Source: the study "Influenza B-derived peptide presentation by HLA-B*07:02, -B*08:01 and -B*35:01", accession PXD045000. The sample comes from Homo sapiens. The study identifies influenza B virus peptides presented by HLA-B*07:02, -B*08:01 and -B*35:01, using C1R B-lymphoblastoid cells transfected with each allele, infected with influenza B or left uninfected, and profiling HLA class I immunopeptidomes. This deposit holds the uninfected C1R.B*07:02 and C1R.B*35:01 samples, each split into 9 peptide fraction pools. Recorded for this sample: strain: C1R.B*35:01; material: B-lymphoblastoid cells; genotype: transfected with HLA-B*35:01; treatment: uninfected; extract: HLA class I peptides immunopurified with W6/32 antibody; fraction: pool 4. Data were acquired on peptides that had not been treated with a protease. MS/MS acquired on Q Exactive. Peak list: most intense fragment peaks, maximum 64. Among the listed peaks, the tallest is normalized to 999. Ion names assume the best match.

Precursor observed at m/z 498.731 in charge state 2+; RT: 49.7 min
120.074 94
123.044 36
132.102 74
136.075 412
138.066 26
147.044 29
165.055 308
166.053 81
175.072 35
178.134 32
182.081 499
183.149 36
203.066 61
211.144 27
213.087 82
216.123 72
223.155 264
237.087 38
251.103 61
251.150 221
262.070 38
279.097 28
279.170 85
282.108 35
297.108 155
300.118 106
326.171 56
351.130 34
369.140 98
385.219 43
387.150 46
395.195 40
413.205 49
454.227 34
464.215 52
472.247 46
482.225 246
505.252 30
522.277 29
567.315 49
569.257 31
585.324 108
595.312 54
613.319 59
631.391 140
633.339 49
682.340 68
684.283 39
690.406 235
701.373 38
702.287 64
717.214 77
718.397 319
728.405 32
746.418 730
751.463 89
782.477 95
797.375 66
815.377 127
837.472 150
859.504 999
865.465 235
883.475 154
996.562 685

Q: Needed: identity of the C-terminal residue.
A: Tyrosine [Y].

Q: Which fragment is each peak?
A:
m/z 182.081: y1
m/z 297.108: y2
m/z 211.144: b2
m/z 326.171: b3
m/z 413.205: b4
m/z 613.319: b6
m/z 815.377: b8
m/z 279.097: y2-H2O
m/z 395.195: b4-H2O
m/z 482.225: b5-H2O
m/z 595.312: b6-H2O
m/z 682.340: b7-H2O
m/z 797.375: b8-H2O
m/z 183.149: a2
m/z 585.324: a6
m/z 282.108: internal PDS-H2O
m/z 300.118: internal PDS
m/z 387.150: internal PDSS
m/z 136.075: imm Y

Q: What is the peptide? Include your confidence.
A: LPDSSISDY
Posterior probability: 99%

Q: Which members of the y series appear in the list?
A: y1 and y2.

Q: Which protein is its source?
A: F-box/WD repeat-containing protein 8 (FBXW8, Q8N3Y1), residues 166 to 174.